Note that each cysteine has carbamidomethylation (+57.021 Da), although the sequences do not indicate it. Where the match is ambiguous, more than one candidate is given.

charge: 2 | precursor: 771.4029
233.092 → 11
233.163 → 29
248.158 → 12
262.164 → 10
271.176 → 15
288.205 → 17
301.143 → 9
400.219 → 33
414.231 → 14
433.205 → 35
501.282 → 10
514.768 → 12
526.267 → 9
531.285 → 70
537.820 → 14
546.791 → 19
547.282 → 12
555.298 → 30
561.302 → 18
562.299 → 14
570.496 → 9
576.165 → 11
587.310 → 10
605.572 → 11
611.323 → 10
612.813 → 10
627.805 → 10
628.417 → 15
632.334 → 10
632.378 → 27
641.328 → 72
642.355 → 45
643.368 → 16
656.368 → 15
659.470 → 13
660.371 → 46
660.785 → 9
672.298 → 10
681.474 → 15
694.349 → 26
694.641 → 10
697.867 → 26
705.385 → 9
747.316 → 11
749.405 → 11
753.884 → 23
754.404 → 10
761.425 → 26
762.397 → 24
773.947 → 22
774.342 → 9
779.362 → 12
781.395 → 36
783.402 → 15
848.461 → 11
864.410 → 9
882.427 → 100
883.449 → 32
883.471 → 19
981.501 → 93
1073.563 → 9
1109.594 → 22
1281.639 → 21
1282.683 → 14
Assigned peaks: y2 = 288.205, y5 = 531.285, y6 = 694.349, y7 = 781.395, y8 = 882.427, y9 = 981.501, y10 = 1109.594, y10^2+ = 555.298, y11^2+ = 612.813, y12 = 1281.639, y12^2+ = 641.328, y13^2+ = 697.867, b4 = 433.205, b5 = 561.302, b6 = 660.371, b7 = 761.425, b8 = 848.461, b12^2+ = 627.805, y2-NH3 = 271.176, y3-NH3 = 400.219, y8-H2O = 864.410, y10-NH3^2+ = 546.791, b6-H2O = 642.355, b10-NH3^2+ = 526.267, a2 = 233.163, a6 = 632.378, precursor-H2O^2+ = 762.397
Proposed peptide: FLGDKVTSYGGELR (high)
Mods: none; Error: +1.7 ppm; Bond coverage: 10 of 13; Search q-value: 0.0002; Observed mass: 1540.791 Da

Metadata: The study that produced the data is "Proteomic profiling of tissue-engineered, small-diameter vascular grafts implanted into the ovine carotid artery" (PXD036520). Sample: Ovis aries. Enzyme: trypsin. The peptides were measured on timsTOF Pro.